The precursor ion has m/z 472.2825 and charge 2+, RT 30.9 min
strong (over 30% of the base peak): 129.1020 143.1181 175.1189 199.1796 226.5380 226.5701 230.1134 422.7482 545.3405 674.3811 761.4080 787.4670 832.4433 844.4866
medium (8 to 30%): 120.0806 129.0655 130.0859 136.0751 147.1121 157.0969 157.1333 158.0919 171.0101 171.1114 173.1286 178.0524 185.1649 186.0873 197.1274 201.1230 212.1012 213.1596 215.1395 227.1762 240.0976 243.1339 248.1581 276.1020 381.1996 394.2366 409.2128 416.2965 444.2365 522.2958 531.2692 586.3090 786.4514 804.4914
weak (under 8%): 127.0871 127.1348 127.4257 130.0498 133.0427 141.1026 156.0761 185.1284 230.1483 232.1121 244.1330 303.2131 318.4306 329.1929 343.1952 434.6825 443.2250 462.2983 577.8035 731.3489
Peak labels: 175.12 is y1 +R, 303.21 is y2 +K, 416.30 is y3 +L, 545.34 is y4 +E, 674.38 is y5 +E, 787.47 is y6 +L, 394.24 is y6++, 844.49 is y7 +G, 422.75 is y7++, 157.10 is b2 +VG, 158.09 is y1-NH3, 129.10 is a2, 143.12 is internal-GL-CO, 171.11 is internal-GL, 215.14 is internal-LE-CO, 243.13 is internal-LE
Ranking:
- VGLEELKR (prob. 99%)
PTMs: none | Elemental formula: C41H74N12O13 | Precursor error: +0.7 ppm | Explained intensity: 47% | Cleavages seen: 7 of 7 | Protein's organism: Fervidobacterium changbaicum | Observed mass: 942.550 Da

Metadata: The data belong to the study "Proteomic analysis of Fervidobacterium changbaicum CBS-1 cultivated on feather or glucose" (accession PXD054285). Sample from Fervidobacterium changbaicum. Comparative shotgun proteomics of the thermophilic bacterium Fervidobacterium changbaicum CBS-1 grown anaerobically on chicken feather or glucose as sole carbon source. Cellular proteome and exoproteome were analysed to find enzymes involved in feather keratin degradation. Recorded for this sample: strain: CBS-1; genome: CP026721. Protease: trypsin. The measurements were made on Orbitrap Exploris 480.